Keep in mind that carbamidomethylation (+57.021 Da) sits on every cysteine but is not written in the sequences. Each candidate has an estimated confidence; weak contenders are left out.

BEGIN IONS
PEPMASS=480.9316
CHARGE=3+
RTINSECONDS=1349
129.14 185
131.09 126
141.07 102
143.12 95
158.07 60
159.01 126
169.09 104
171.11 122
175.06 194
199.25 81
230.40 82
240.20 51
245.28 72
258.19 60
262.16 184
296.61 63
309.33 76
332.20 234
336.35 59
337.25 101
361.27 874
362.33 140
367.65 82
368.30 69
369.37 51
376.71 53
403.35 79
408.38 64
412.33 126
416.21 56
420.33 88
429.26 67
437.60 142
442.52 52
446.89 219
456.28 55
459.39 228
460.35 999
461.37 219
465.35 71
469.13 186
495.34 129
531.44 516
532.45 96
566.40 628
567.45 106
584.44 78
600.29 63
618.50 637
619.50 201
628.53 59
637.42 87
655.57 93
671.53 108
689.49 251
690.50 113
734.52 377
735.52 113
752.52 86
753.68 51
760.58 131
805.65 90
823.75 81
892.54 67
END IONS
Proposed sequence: ESAKPAPAASAVVSR, 0.99
Elemental formula: C61H105N19O21; Precursor mass error: -0.2 ppm; Intensity explained: 70%; Backbone bonds with an ion: 10 of 14; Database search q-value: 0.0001; Residues whose order the peaks leave open: E1-K4, P5-A6
Explained peaks: 158.07: y1-NH3 | 175.06: y1 | 245.28: y2-NH3 | 262.16: y2 | 332.20: b7-H2O++ | 336.35: y7-H2O++ | 361.27: y3 | 362.33: y3 iso1 | 376.71: b8++ | 412.33: b9++ | 416.21: b4 | 429.26: y9++ | 446.89: b10-H2O++ | 460.35: y4 | 461.37: y4 iso1 | 495.34: b5-H2O | 531.44: y5 | 532.45: y5 iso1 | 566.40: b6-H2O | 567.45: b6-H2O iso1 | 584.44: b6 | 618.50: y6 | 619.50: y6 iso1 | 689.49: y7 | 690.50: y7 iso1 | 734.52: b8-H2O | 735.52: b8-H2O iso1 | 752.52: b8 | 753.68: b8 iso1 | 760.58: y8 | 892.54: b10-H2O

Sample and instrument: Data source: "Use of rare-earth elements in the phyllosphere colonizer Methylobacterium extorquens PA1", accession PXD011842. Taxon: Methylorubrum extorquens PA1. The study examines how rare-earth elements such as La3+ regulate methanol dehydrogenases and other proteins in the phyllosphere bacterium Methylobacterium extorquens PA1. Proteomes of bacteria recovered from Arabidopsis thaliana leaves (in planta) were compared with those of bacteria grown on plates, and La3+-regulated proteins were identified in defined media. The sample: strain: PA1; material: bacterial cells. Proteins were digested with trypsin. Spectra from Orbitrap Fusion, fragmentation method HCD. MS2 resolution: low (0.5 m/z tolerance).